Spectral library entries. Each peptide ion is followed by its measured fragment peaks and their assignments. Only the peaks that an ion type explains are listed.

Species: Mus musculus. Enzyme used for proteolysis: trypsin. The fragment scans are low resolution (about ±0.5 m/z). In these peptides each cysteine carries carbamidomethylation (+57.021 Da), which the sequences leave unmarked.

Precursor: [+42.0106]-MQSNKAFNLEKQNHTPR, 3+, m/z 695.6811
175.1 | 61 (y1)
272.2 | 77 (y2)
624.3 | 100 (y5)
735.3 | 46 (y6-NH3)
752.4 | 91 (y6)
880.6 | 51 (y7)
ID confidence: 99%

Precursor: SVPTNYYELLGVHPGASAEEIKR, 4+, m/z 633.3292
159.1 | 88 (a2)
175.2 | 61 (y1)
416.3 | 47 (y3)
529.3 | 45 (y10²⁺)
545.4 | 55 (y4)
597.8 | 92 (y11²⁺)
624.1 | 100 (y17³⁺)
675.8 | 40 (y13²⁺)
732.7 | 54 (y14²⁺)
745.4 | 36 (y6)
805.5 | 54 (b15-H2O²⁺)
853.7 | 43 (y16²⁺)
935.2 | 52 (y17²⁺)
1057.6 | 86 (y10)
1058.6 | 51 (y10 M+1)
ID confidence: 99%

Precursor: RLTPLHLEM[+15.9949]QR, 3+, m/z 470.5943
129.1 | 16 (a1)
175.1 | 20 (y1)
270.2 | 8 (b2)
286.2 | 8 (y2-NH3)
354.2 | 10 (b3-NH3)
359.9 | 42 (b6²⁺)
371.3 | 37 (b3)
372.3 | 11 (b3 M+1)
415.4 | 8 (y6²⁺)
480.9 | 9 (b8²⁺)
579.3 | 12 (y4)
581.4 | 100 (b5)
582.4 | 28 (b5 M+1)
692.4 | 21 (y5)
693.4 | 8 (y5 M+1)
718.5 | 9 (b6)
ID confidence: 99%